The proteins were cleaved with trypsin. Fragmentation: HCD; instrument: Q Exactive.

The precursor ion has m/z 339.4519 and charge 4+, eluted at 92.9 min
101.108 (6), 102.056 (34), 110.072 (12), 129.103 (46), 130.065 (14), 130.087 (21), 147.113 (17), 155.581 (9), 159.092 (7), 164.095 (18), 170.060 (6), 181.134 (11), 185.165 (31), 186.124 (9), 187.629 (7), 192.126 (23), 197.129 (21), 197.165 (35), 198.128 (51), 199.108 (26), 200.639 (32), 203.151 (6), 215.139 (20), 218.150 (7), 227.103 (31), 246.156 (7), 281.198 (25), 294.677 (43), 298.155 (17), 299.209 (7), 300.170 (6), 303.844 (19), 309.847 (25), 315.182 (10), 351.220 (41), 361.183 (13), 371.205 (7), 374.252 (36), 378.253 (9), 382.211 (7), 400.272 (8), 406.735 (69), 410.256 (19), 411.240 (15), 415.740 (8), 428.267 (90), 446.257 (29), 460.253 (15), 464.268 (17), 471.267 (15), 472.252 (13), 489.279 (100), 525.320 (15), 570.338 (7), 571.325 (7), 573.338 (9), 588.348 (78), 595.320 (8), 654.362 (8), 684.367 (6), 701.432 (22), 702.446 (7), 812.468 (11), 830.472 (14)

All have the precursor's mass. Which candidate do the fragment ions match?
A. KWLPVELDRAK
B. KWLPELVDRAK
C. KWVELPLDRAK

Candidate B, KWLPELVDRAK.

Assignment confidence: very high
Fragment assignments: {"a1": 101.108, "Imm-E": 102.056, "y1-H2O": 129.103, "y1-NH3": 130.087, "y1": 147.113, "Imm-W": 159.092, "y3++": 187.629, "internal PE-CO": 199.108, "y2": 218.150, "internal PE": 227.103, "y5++": 294.677, "b2-NH3": 298.155, "internal WL": 300.170, "y8+++": 309.847, "b2": 315.182, "y6++": 351.220, "internal VDR": 371.205, "y3": 374.252, "a3": 400.272, "y7-H2O++": 406.735, "b3-H2O": 410.256, "b3-NH3": 411.240, "y7++": 415.740, "b3": 428.267, "y8++": 464.268, "y4-H2O": 471.267, "y4-NH3": 472.252, "y4": 489.279, "b4": 525.320, "y5-H2O": 570.338, "y5-NH3": 571.325, "y5": 588.348, "b5": 654.362, "y6": 701.432, "y7-H2O": 812.468, "y7": 830.472}